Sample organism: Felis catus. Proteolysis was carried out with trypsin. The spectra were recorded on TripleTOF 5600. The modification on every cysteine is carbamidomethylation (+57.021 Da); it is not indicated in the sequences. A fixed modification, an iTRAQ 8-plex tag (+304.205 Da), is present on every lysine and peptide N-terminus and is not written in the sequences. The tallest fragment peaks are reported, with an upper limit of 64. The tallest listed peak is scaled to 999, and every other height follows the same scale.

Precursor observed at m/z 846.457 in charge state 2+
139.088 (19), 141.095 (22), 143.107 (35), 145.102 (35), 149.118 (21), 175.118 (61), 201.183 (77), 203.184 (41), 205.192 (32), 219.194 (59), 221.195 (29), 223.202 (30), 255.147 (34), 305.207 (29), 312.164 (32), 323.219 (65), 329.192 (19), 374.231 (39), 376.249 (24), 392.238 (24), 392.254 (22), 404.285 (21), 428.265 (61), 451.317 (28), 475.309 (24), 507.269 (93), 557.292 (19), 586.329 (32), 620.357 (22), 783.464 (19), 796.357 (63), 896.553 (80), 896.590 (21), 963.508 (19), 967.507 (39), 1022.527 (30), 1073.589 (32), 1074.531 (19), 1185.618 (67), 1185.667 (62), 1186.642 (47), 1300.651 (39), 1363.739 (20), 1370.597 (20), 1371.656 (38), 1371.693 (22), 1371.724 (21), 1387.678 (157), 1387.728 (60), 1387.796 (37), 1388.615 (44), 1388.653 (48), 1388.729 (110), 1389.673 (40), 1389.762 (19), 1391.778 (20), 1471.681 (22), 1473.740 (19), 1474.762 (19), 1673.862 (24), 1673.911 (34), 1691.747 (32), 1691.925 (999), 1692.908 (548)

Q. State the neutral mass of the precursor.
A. The m/z less the proton mass (1.00728), all multiplied by 2, is 1690.899 Da.

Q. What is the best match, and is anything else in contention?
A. SDSSDLLLEVGPR (confidence 99%)

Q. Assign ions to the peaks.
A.
- y1, 175.118
- y3, 329.192
- y4, 428.265
- y7, 783.464
- y8, 896.553
- y11, 1185.667
- y12, 1300.651
- b1, 392.238
- b2, 507.269
- b5, 796.357
- b7, 1022.527
- b10, 1363.739
- y2-NH3, 255.147
- y3-NH3, 312.164

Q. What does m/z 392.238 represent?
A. m/z: 392.238 | Ion: b1 | Description: the first residue (S), charge 1+

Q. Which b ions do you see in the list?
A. b1, b2, b5, b7 and b10.

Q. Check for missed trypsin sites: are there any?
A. None were missed.